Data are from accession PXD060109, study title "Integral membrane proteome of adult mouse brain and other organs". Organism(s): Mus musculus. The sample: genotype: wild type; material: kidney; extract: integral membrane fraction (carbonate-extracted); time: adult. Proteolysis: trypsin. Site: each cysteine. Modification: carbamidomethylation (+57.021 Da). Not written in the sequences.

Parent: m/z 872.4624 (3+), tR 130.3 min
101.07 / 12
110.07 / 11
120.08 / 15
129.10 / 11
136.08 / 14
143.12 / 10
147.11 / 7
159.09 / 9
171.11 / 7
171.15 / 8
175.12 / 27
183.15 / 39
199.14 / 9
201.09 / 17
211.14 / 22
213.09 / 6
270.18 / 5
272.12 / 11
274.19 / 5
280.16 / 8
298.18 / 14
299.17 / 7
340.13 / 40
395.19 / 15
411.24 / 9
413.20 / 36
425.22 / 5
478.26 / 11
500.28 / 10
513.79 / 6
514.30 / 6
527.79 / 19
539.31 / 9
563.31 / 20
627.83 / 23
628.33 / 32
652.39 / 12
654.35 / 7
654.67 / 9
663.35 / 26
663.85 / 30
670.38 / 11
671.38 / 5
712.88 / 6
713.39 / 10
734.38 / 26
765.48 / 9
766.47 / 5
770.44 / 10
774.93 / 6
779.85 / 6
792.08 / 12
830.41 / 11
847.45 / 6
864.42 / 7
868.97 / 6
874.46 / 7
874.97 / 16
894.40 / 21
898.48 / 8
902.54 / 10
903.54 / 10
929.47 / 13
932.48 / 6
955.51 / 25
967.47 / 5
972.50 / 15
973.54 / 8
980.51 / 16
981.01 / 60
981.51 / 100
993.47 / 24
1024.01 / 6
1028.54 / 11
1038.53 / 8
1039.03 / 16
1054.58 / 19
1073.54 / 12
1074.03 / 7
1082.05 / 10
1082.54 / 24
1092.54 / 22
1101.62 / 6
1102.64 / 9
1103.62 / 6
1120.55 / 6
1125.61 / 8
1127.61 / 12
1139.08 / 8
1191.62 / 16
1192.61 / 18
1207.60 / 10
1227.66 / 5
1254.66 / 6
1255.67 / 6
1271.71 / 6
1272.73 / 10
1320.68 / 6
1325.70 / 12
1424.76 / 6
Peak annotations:
147.11,y(1) +K
734.38,y(6)
894.40,y(7) +C
993.47,y(8) +V
1092.54,y(9) +V
1191.62,y(10) +V
770.44,b(7)
898.48,b(9) +GA
955.51,b(10) +G
478.26,b(10)^2
1054.58,b(11) +V
527.79,b(11)^2
1125.61,b(12) +A
563.31,b(12)^2
1254.66,b(13) +E
627.83,b(13)^2
1325.70,b(14) +A
663.35,b(14)^2
1424.76,b(15) +V
712.88,b(15)^2
129.10,y(1)-18
670.38,y(6)-64
830.41,y(7)-64
929.47,y(8)-64
1028.54,y(9)-64
1127.61,y(10)-64
1192.61,y(23)-18^2
654.35,b(14)-18^2
981.51,b(20)-17^2
270.18,internal AVV
272.12,internal AEA
628.33,b(13)^2 iso1
663.85,b(14)^2 iso1
1255.67,b(13) iso1
Sequence: RGLLCGLGAGVAEAVVVVCPM(+15.99)ETIK (firm, 99%)
Mods: oxidation on M21; Chemical formula: C112H195N31O34S3; Share of listed intensity explained: 43%; Protein match: Tricarboxylate transport protein, mitochondrial (Slc25a1, Q8JZU2); Taxon: Mus musculus; Measured neutral mass: 2614.365 Da; Order not fixed by the main ion series: R1-L7, G8-A9, P20-I24